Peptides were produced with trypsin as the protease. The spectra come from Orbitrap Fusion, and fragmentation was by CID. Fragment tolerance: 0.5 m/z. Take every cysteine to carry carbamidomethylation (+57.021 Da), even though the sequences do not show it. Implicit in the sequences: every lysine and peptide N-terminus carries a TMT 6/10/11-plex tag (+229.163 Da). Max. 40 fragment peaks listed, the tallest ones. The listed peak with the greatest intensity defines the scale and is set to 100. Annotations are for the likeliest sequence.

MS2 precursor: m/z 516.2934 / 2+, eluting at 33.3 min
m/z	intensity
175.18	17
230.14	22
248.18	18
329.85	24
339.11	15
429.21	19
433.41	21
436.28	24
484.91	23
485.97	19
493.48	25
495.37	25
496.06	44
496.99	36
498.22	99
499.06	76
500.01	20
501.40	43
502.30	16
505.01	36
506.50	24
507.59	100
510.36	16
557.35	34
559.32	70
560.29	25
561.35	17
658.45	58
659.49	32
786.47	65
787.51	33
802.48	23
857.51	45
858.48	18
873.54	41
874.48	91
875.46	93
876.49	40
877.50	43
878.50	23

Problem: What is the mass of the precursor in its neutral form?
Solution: 1030.572 Da, from (m/z − 1.00728) × 2.

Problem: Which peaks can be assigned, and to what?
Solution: 175.18: y1 +R, 559.32: b4, 658.45: b5 +V, 786.47: b6 +Q, 857.51: b7 +A, 507.59: precursor-H2O++, 560.29: b4 isotope, 659.49: b5 isotope, 787.51: b6 isotope, 858.48: b7 isotope

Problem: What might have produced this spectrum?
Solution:
* GGSQVQAR (fairly confident)

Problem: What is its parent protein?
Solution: SURP and G-patch domain-containing protein 2 (SUGP2, Q8IX01), residues 205 to 212.

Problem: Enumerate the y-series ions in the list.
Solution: y1.

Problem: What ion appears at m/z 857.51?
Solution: m/z 857.51 is labelled b7, which refers to the first 7 residues (GGSQVQA), charge 1+.